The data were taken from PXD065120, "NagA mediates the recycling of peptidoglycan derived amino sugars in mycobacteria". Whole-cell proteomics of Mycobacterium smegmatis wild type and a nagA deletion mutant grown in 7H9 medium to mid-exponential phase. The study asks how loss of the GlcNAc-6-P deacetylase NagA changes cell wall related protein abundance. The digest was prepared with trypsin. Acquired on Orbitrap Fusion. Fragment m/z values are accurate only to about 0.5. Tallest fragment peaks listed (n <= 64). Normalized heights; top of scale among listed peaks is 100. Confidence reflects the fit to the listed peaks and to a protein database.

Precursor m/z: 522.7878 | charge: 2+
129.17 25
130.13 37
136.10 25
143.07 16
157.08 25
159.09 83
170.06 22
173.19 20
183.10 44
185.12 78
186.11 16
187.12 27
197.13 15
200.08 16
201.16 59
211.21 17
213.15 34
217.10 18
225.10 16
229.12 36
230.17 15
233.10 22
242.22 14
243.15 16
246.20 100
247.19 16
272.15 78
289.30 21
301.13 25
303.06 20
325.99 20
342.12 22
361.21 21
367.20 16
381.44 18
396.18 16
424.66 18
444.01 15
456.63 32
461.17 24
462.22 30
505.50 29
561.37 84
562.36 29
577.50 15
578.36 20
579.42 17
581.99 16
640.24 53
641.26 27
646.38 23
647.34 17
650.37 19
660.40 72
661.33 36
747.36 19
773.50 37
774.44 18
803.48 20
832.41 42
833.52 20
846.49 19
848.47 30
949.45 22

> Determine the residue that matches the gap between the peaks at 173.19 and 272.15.
The distance between the peaks is 98.96, which fits the residue mass of valine (V), 99.07.

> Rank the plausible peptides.
GDVLVVTDAR, secure

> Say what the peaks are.
ion	m/z
y1-H2O+	157.08
b2+	173.19
y2-NH3+	229.12
y2+	246.20
b3+	272.15
y3+	361.21
b4-H2O+	367.20
y4+	462.22
y5+	561.37
y5+ isotope	562.36
y6+	660.40
y6+ isotope	661.33
y7+	773.50
y7+ isotope	774.44

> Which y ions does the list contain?
y2, y3, y4, y5, y6 and y7.

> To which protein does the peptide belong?
Peptidase M22 glycoprotease (MSMEI_1540, I7FGN3), residues 116 to 125; number of other genes with the same peptide: 1.